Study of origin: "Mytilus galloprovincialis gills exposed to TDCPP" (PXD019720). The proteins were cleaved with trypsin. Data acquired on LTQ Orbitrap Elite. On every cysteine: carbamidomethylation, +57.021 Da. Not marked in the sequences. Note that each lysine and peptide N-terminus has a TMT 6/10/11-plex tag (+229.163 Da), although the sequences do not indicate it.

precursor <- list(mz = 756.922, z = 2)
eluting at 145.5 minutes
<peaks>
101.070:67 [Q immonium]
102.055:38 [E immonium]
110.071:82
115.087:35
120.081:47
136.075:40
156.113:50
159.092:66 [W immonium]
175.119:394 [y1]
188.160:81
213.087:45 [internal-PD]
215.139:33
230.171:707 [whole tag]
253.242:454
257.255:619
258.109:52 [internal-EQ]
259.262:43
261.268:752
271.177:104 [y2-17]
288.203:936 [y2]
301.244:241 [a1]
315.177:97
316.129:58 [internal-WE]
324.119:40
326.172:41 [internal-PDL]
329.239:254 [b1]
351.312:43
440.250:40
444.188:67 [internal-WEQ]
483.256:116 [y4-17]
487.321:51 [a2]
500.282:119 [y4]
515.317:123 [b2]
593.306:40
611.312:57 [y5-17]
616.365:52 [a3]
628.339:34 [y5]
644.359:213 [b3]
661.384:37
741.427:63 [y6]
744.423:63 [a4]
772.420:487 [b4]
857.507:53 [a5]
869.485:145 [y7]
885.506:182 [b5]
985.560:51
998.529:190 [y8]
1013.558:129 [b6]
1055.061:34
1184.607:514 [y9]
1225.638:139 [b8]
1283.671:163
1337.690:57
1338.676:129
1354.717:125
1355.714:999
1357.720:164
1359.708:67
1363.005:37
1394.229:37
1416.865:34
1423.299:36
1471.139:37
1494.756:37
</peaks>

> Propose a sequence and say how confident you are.
VWEQLQPDLR (prob. 99%)